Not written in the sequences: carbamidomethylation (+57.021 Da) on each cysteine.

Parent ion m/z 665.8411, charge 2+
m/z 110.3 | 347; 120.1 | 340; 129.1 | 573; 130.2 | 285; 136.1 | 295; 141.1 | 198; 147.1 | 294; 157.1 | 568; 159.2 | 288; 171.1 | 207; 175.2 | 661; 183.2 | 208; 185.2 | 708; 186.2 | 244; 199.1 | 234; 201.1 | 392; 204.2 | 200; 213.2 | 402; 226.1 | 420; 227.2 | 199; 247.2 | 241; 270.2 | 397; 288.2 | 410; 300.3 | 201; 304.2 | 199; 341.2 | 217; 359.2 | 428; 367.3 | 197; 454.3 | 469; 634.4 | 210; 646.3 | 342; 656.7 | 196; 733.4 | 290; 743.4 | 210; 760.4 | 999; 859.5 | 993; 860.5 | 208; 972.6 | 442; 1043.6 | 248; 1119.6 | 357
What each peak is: 175.2 is y1, 304.2 is y2, 646.3 is y5, 760.4 is y6, 859.5 is y7, 972.6 is y8, 1043.6 is y9, 288.2 is b3, 359.2 is b4, 157.1 is y1-H2O, 743.4 is y6-NH3, 141.1 is b2-H2O, 270.2 is b3-H2O, 341.2 is b4-H2O, 454.3 is b5-H2O, 656.7 is parent-H2O^2, 860.5 is y7 M+1
Best hit: ASEALVNGWVER (prob. 99%)
Modifications: none
Chemical formula: C58H91N17O19
Monoisotopic mass: 1329.6677 Da
Intensity explained: 50%
Bond coverage: 7 of 11
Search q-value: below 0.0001
Order taken from the database: A1-E3, G8-V10

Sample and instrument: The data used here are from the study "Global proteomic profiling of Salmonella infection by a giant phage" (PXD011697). The sample comes from Salmonella phage SPN3US. Experimental condition: material: cells; medium: M9CA medium with glucose. Protease: trypsin. Instrument | Orbitrap Fusion Lumos. Low-resolution MS/MS; allow 0.5 m/z on fragment masses.